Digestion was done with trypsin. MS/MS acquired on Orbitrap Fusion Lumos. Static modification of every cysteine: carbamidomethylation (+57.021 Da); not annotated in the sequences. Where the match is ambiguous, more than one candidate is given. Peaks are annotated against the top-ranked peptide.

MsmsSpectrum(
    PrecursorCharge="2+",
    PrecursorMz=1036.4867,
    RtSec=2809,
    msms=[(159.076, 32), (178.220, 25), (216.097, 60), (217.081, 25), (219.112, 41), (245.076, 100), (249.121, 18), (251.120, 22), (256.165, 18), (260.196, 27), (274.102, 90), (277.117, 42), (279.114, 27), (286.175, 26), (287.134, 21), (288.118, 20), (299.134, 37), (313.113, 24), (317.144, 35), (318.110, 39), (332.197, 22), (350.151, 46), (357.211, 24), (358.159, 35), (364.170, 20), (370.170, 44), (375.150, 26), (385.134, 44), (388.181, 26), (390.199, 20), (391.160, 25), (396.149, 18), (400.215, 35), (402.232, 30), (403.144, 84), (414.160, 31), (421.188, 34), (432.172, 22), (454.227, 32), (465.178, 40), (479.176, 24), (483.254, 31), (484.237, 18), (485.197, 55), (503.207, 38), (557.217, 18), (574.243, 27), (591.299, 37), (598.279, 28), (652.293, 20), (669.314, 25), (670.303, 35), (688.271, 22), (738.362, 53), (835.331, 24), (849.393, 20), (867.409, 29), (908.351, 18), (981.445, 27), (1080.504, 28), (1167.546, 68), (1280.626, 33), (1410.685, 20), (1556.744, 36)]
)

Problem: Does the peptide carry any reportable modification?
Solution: No reportable modification.

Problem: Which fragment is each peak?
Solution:
260.196: y(2)
591.299: y(5)
738.362: y(6)
867.409: y(7)
981.445: y(8)
1080.504: y(9)
1167.546: y(10)
1280.626: y(11)
1556.744: y(13)
159.076: b(2)
274.102: b(3)
403.144: b(4)
357.211: y(3)-H2O
849.393: y(7)-H2O
385.134: b(4)-H2O
375.150: a(4)
358.159: internal DEI
390.199: internal EIF
391.160: internal NEF
479.176: internal FTDD

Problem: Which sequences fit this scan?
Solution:
  SADEIFELSVNEFTDDIK (prob. 0.99)

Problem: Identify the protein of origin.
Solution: histidine kinase (Fjoh_0123, A5FNQ8), residues 48 to 65.

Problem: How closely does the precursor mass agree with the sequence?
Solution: Theoretical m/z = 1036.4889, thus error = -2.2 ppm.

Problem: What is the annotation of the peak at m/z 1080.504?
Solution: The ion y(9) accounts for m/z 1080.504: the last 9 residues (VNEFTDDIK), charge 1+.

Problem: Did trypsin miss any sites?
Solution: Zero missed sites.